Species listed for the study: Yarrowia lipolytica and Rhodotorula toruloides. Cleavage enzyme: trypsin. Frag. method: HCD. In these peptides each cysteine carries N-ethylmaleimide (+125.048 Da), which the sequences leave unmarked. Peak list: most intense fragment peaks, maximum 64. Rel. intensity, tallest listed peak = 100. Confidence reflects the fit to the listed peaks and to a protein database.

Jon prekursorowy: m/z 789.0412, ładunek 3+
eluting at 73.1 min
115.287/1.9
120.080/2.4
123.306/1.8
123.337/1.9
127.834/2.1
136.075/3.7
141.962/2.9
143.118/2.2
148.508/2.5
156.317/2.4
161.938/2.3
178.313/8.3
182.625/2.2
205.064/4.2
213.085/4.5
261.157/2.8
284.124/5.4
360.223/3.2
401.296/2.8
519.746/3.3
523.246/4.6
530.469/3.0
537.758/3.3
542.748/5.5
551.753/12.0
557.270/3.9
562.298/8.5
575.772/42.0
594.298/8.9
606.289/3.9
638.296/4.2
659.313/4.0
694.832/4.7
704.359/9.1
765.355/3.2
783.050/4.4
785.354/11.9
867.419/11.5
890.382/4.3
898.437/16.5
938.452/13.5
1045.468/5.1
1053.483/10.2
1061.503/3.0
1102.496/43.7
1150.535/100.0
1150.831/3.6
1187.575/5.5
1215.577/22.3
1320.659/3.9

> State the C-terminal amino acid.
Lysine, symbol K.

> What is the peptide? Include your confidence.
SANIHDFIM[Oxidation]GLPDAYNTEVGGK
Estimated confidence: firm

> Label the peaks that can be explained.
y3 at 261.16 | y4 at 360.22 | y7 at 704.36 | y8 at 867.42 | y9 at 938.45 | y10 at 1053.48 | y11 at 1150.54 | y11 2+ at 575.77 | y13 at 1320.66 | b6 at 638.30 | b7 at 785.35 | b8 at 898.44 | b9 at 1045.47 | b9 2+ at 523.25 | b10 at 1102.50 | b10 2+ at 551.75 | b11 at 1215.58 | b10-H2O 2+ at 542.75 | prec-H2O 3+ at 783.05 | int(M[Oxidation]G) at 205.06 | int(PD) at 213.09 | int(PDA) at 284.12 | imm. F at 120.08 | imm. Y at 136.08

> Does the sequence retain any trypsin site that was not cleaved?
Zero.

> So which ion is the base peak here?
You are looking at y11 at m/z 1150.535, which corresponds to the last 11 residues (PDAYNTEVGGK), charge 1+.

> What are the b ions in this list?
b6, b7, b8, b9, b10 and b11.

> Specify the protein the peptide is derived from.
P-loop containing nucleoside triphosphate hydrolase protein (AAT19DRAFT_11777, A0A2S9ZVH6, Rhodotorula toruloides), residues 1407 to 1428 (shared; other genes: 3).